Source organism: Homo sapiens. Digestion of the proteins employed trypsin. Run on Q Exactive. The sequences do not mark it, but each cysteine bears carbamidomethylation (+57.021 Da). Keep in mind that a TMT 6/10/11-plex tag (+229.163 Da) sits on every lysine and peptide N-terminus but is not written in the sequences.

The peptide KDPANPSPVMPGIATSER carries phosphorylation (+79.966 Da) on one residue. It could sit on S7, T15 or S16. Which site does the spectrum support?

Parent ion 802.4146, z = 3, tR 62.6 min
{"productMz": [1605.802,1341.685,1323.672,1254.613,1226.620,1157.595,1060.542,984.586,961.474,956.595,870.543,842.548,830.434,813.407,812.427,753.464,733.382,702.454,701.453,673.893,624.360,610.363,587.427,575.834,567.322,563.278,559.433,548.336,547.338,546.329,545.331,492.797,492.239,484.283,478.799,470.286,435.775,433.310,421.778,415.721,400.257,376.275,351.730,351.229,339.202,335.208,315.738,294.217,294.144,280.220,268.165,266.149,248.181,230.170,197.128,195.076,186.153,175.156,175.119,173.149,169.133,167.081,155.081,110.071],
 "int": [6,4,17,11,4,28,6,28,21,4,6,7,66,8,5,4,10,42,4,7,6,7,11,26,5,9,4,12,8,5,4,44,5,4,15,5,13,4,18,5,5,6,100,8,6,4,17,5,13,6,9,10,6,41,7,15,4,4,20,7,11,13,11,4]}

The modification is assigned to S7: KDPANPS(ph)PVMPGIATSER. The assignment to S7 agrees with y8 at 830.434, y9 at 961.474 and y11 at 1157.595, while the assignment to T15 does not. The ion evidence from y8 at 830.434, y9 at 961.474 and y11 at 1157.595 matches a modified S7 and not a modification on S16.

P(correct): 99%
Annotation: y1 at 175.12 | y4 at 492.24 | y5 at 563.28 | y7 at 733.38 | y8 at 830.43 | y8(2+) at 415.72 | y9 at 961.47 | y10 at 1060.54 | y11 at 1157.60 | b1 at 587.43 | b1(2+) at 294.22 | b2 at 702.45 | b2(2+) at 351.73 | b3(2+) at 400.26 | b4 at 870.54 | b4(2+) at 435.78 | b5 at 984.59 | b5(2+) at 492.80 | y8-H2O at 812.43 | y8-NH3 at 813.41 | y12-H3PO4 at 1226.62 | y13-H3PO4 at 1323.67 | y16-H3PO4 at 1605.80 | b5-NH3(2+) at 484.28 | b7-H3PO4(2+) at 575.83 | b8-H3PO4(2+) at 624.36 | b9-H3PO4(2+) at 673.89 | a1 at 559.43 | a4 at 842.55 | a5 at 956.60 | PG internal at 155.08 | PV-CO internal at 169.13 | PV internal at 197.13 | PGI internal at 268.17 | PGIA internal at 339.20 | cleaved tag at 230.17